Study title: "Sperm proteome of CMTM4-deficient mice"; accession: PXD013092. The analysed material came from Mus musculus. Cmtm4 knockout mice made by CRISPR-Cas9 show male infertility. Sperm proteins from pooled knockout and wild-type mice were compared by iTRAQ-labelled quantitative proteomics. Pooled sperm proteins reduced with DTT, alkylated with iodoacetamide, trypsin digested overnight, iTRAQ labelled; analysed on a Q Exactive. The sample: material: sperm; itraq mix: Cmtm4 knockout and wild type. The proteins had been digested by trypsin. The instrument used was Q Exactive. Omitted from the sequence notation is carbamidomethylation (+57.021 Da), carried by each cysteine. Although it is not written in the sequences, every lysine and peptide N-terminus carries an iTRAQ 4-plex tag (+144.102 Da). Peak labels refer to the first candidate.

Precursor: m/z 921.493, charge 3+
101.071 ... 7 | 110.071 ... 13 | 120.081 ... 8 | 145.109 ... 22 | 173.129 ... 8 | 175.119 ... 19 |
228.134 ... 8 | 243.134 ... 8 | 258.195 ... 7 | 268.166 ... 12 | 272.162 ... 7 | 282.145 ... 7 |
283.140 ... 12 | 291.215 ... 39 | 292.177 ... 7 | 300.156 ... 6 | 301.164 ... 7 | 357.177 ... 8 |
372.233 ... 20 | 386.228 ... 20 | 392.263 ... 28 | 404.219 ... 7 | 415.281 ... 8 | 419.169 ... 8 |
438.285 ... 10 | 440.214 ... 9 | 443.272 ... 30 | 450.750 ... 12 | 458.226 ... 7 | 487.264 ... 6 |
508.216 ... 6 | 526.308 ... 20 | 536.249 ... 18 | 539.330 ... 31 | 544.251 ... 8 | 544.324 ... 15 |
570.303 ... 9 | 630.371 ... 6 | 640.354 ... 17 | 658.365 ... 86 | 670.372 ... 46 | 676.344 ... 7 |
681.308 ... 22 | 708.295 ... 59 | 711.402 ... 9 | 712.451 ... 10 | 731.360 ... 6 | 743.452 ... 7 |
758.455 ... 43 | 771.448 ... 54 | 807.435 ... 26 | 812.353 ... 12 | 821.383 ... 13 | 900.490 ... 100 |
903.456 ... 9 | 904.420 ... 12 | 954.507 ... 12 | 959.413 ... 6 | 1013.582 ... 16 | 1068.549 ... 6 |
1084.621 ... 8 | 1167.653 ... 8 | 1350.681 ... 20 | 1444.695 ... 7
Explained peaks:
ion	m/z
y1	291.215
y2	392.263
y3	539.330
y4	670.372
y5	807.435
y5(2+)	404.219
y6	954.507
y7	1068.549
y10	1350.681
b1	258.195
b2	372.233
b3	443.272
b4	544.324
b5	658.365
b6	771.448
b7	900.490
b8	1013.582
b9	1084.621
y11-NH3(2+)	731.360
b4-H2O	526.308
b5-H2O	640.354
b10-H2O	1167.653
a3	415.281
a5	630.371
a6	743.452
internal NI	228.134
internal IE	243.134
internal ATV	272.162
internal QPG	283.140
internal NIE	357.177
internal TNIE	458.226
internal PGQNF	544.251
internal PGQNFH	681.308
imm Q	101.071
imm H	110.071
imm F	120.081
intact tag	145.109
Top candidate: LNATNIELATVQPGQNFHMFTK
Confidence: high, 99%
Molecular formula: C118[13C]6H196N32[15N]2O35S
Intensity explained: 68%
Bonds covered: 17 of 21
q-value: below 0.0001
Source protein: Proteasome subunit alpha type-5 (Psma5, Q9Z2U1)
Protein positions: 210-231
Stretches of unproven order: T10-Q12, P13-Q15